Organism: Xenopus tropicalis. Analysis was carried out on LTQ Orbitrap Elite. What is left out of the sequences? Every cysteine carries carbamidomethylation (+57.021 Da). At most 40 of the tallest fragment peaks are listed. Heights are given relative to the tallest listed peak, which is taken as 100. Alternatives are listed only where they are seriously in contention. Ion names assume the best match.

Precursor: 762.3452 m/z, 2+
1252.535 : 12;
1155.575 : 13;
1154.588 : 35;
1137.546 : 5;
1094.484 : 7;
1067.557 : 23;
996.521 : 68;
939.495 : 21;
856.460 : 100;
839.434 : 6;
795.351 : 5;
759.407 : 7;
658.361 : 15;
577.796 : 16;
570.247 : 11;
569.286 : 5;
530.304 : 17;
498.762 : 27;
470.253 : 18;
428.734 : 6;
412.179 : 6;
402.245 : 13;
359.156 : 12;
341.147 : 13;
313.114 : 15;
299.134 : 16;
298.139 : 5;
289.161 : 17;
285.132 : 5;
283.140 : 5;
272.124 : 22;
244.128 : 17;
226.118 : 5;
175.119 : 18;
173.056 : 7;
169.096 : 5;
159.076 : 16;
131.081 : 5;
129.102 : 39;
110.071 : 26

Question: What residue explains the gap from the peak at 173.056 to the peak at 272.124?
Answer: The distance between the peaks is 99.068, which fits the residue mass of valine (V), 99.068.

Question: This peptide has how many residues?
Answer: The peptide has 14 residues.

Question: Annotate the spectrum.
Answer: 131.081 (internal-SA-CO); 159.076 (internal-SA); 173.056 (b2); 175.119 (y1); 244.128 (a3); 272.124 (b3); 289.161 (y2); 341.147 (b4-H2O); 359.156 (b4); 402.245 (y3); 412.179 (b5-H2O); 428.734 (y7^2); 470.253 (y8-H3PO4^2); 498.762 (y9-H3PO4^2); 530.304 (y4); 570.247 (b7-H3PO4); 577.796 (y11-H3PO4^2); 658.361 (y5); 759.407 (y6); 839.434 (y7-NH3); 856.460 (y7); 939.495 (y8-H3PO4); 996.521 (y9-H3PO4); 1067.557 (y10-H3PO4); 1094.484 (y9); 1137.546 (b12-H3PO4); 1154.588 (y11-H3PO4); 1155.575 (y11-H3PO4 M+1)

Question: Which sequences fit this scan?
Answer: DGVSAGT[+79.9663]PTQQLNR (prob. 99%)

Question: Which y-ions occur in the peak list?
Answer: y1, y2, y3, y4, y5, y6, y7 and y9.